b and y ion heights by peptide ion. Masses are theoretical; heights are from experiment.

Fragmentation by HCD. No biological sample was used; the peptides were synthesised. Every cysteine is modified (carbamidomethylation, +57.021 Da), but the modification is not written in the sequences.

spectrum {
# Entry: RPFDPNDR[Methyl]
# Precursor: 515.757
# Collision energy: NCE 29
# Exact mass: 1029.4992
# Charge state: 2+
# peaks
Mz 516.2565 Int 100 <b4+>
Mz 515.2573 Int 67 <y4+>
Mz 189.1346 Int 13 <y1+>
Mz 842.3792 Int 8 <b7+>
Mz 874.4053 Int 7 <y7+>
Mz 437.7063 Int 3 <y7++>
Mz 630.2842 Int 1 <y5+>
Mz 777.3526 Int 1 <y6+>
}

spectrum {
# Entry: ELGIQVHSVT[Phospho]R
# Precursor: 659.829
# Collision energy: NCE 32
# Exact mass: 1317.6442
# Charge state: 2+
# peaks
Mz 413.2395 Int 100 <b4+>
Mz 300.1554 Int 51 <b3+>
Mz 175.1190 Int 22 <y1+>
Mz 243.1339 Int 21 <b2+>
Mz 679.2923 Int 15 <y5+>
Mz 777.4254 Int 15 <b7+>
Mz 1076.5248 Int 15 <y9+>
Mz 778.3607 Int 12 <y6+>
Mz 538.7661 Int 8 <y9++>
Mz 541.2980 Int 8 <b5+>
}

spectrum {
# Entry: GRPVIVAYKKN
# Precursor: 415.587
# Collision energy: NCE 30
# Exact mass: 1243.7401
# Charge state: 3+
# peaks
Mz 523.3351 Int 100 <b5+>
Mz 410.2510 Int 79 <b4+>
Mz 623.3511 Int 35 <y5+>
Mz 261.1557 Int 22 <y2+>
Mz 552.3140 Int 18 <y4+>
Mz 622.4035 Int 17 <b6+>
Mz 389.2507 Int 14 <y3+>
Mz 722.4196 Int 13 <y6+>
Mz 312.1792 Int 8 <y5++>
Mz 214.1299 Int 7 <b2+>
Mz 361.7134 Int 7 <y6++>
Mz 693.4406 Int 5 <b7+>
Mz 133.0608 Int 4 <y1+>
Mz 311.7054 Int 4 <b6++>
Mz 262.1712 Int 3 <b5++>
Mz 276.6606 Int 3 <y4++>
Mz 347.2239 Int 2 <b7++>
Mz 856.5040 Int 2 <b8+>
Mz 556.8506 Int 1 <b10++>
Mz 984.5989 Int 1 <b9+>
}

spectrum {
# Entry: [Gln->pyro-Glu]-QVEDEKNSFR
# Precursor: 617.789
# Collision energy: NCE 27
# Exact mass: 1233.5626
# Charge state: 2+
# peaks
Mz 390.7036 Int 100 <y6++>
Mz 523.2623 Int 91 <y4+>
Mz 651.3573 Int 63 <y5+>
Mz 448.2170 Int 51 <y7++>
Mz 512.7383 Int 50 <y8++>
Mz 409.2194 Int 42 <y3+>
Mz 780.3999 Int 35 <y6+>
Mz 455.1772 Int 33 <b4+>
Mz 175.1190 Int 28 <y1+>
Mz 895.4268 Int 26 <y7+>
Mz 340.1503 Int 16 <b3+>
Mz 211.1077 Int 15 <b2+>
Mz 326.1823 Int 15 <y5++>
Mz 322.1874 Int 11 <y2+>
Mz 913.3898 Int 10 <b8+>
Mz 826.3577 Int 9 <b7+>
Mz 584.2198 Int 7 <b5+>
}

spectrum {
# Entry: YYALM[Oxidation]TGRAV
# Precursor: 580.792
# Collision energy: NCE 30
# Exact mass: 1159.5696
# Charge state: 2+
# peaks
Mz 834.4502 Int 100 <y8+>
Mz 327.1339 Int 86 <b2+>
Mz 650.3290 Int 59 <y6+>
Mz 398.1711 Int 57 <b3+>
Mz 503.2936 Int 43 <y5+>
Mz 763.4131 Int 43 <y7+>
Mz 402.2459 Int 18 <y4+>
Mz 382.2102 Int 13 <y7++>
Mz 997.5135 Int 11 <y9+>
Mz 499.2604 Int 10 <y9++>
Mz 325.6682 Int 9 <y6++>
Mz 417.7287 Int 8 <y8++>
Mz 511.2551 Int 4 <b4+>
Mz 486.7340 Int 3 <b8++>
Mz 189.1234 Int 2 <y2+>
Mz 345.2245 Int 2 <y3+>
Mz 522.2526 Int 2 <b9++>
Mz 118.0863 Int 1 <y1+>
}

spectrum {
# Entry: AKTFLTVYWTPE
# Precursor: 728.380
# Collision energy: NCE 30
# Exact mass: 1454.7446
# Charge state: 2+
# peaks
Mz 245.1132 Int 100 <y2+>
Mz 346.1609 Int 9 <y3+>
Mz 1211.6459 Int 6 <b10+>
Mz 761.4556 Int 5 <b7+>
Mz 924.5189 Int 4 <b8+>
Mz 148.0604 Int 2 <y1+>
Mz 200.1394 Int 2 <b2+>
Mz 561.3395 Int 2 <b5+>
Mz 662.3872 Int 2 <b6+>
Mz 1110.5983 Int 2 <b9+>
Mz 301.1870 Int 1 <b3+>
}

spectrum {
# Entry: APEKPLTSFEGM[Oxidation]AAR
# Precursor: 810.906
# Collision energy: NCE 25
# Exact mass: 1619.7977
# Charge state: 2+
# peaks
Mz 1195.5776 Int 100 <y11+>
Mz 426.2347 Int 49 <b4+>
Mz 298.1397 Int 29 <b3+>
Mz 662.3399 Int 29 <y12++>
Mz 775.3876 Int 20 <y14++>
Mz 169.0972 Int 13 <b2+>
Mz 884.3931 Int 10 <y8+>
Mz 726.8612 Int 9 <y13++>
Mz 985.4407 Int 8 <y9+>
Mz 521.2501 Int 6 <y5+>
Mz 636.3715 Int 6 <b6+>
Mz 598.2924 Int 5 <y11++>
Mz 737.4192 Int 5 <b7+>
Mz 797.3610 Int 5 <y7+>
Mz 1452.7151 Int 4 <y13+>
Mz 175.1190 Int 3 <y1+>
Mz 824.4512 Int 3 <b8+>
Mz 1098.5248 Int 3 <y10+>
Mz 1100.5623 Int 3 <b10+>
Mz 1323.6726 Int 3 <y12+>
Mz 523.2875 Int 2 <b5+>
Mz 650.2927 Int 2 <y6+>
Mz 317.1932 Int 1 <y3+>
Mz 971.5197 Int 1 <b9+>
}

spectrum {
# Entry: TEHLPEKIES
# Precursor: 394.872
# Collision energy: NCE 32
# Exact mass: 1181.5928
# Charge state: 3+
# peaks
Mz 368.1565 Int 100 <b3+>
Mz 106.0499 Int 64 <y1+>
Mz 702.3668 Int 36 <y6+>
Mz 351.6871 Int 26 <y6++>
Mz 481.2405 Int 24 <b4+>
Mz 476.2715 Int 22 <y4+>
Mz 605.3141 Int 12 <y5+>
Mz 815.4509 Int 10 <y7+>
Mz 707.3359 Int 7 <b6+>
Mz 476.7585 Int 6 <y8++>
Mz 835.4308 Int 4 <b7+>
Mz 348.1765 Int 3 <y3+>
Mz 541.2798 Int 3 <y9++>
}

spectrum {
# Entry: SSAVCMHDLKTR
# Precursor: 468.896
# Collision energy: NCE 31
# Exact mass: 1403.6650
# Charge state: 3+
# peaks
Mz 530.7549 Int 100 <y8++>
Mz 615.8077 Int 94 <y10++>
Mz 580.2892 Int 74 <y9++>
Mz 659.3237 Int 34 <y11++>
Mz 175.0713 Int 26 <b2+>
Mz 385.2194 Int 22 <y6++>
Mz 769.4315 Int 22 <y6+>
Mz 632.3726 Int 21 <y5+>
Mz 900.4720 Int 14 <y7+>
Mz 175.1190 Int 13 <y1+>
Mz 450.7396 Int 13 <y7++>
Mz 517.3456 Int 13 <y4+>
Mz 1060.5027 Int 12 <y8+>
Mz 404.2616 Int 8 <y3+>
Mz 276.1666 Int 7 <y2+>
Mz 246.1084 Int 6 <b3+>
Mz 259.1765 Int 6 <y4++>
}

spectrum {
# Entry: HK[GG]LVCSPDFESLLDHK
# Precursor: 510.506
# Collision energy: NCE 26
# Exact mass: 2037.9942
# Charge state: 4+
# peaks
Mz 600.7984 Int 100 <y10++>
Mz 644.3144 Int 48 <y11++>
Mz 724.3297 Int 37 <y12++>
Mz 512.2827 Int 27 <y4+>
Mz 712.3988 Int 25 <y6+>
Mz 296.6819 Int 20 <b4++>
Mz 376.6972 Int 19 <b5++>
Mz 526.2531 Int 17 <b8++>
Mz 592.3566 Int 17 <b4+>
Mz 420.2133 Int 16 <b6++>
Mz 400.8680 Int 15 <y10+++>
Mz 599.7873 Int 15 <b9++>
Mz 284.1717 Int 13 <y2+>
Mz 399.1987 Int 10 <y3+>
Mz 664.3086 Int 10 <b10++>
Mz 707.8246 Int 10 <b11++>
Mz 356.7030 Int 9 <y6++>
Mz 493.2881 Int 8 <b3+>
Mz 625.3668 Int 8 <y5+>
Mz 839.4193 Int 8 <b6+>
Mz 552.2720 Int 7 <y9++>
Mz 841.4414 Int 7 <y7+>
Mz 494.7585 Int 6 <y8++>
Mz 429.8787 Int 5 <y11+++>
Mz 752.3872 Int 5 <b5+>
Mz 1200.5895 Int 5 <y10+>
Mz 988.5098 Int 4 <y8+>
Mz 147.1128 Int 3 <y1+>
Mz 256.6450 Int 3 <y4++>
Mz 313.1870 Int 3 <y5++>
Mz 380.2041 Int 3 <b2+>
Mz 421.2243 Int 3 <y7++>
Mz 1103.5367 Int 3 <y9+>
Mz 247.1477 Int 2 <b3++>
Mz 400.1940 Int 2 <b9+++>
Mz 764.3666 Int 2 <b12++>
Mz 773.8640 Int 2 <y13++>
Mz 1051.4989 Int 2 <b8+>
Mz 634.6524 Int 1 <y15+++>
}

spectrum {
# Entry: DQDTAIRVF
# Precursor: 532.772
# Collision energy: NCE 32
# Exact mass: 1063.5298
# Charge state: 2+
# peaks
Mz 821.4516 Int 100 <y7+>
Mz 166.0863 Int 78 <y1+>
Mz 706.4246 Int 51 <y6+>
Mz 605.3770 Int 40 <y5+>
Mz 244.0928 Int 33 <b2+>
Mz 534.3398 Int 31 <y4+>
Mz 421.2558 Int 26 <y3+>
Mz 899.4581 Int 15 <b8+>
Mz 359.1198 Int 11 <b3+>
Mz 265.1547 Int 10 <y2+>
Mz 531.2045 Int 3 <b5+>
Mz 460.1674 Int 2 <b4+>
}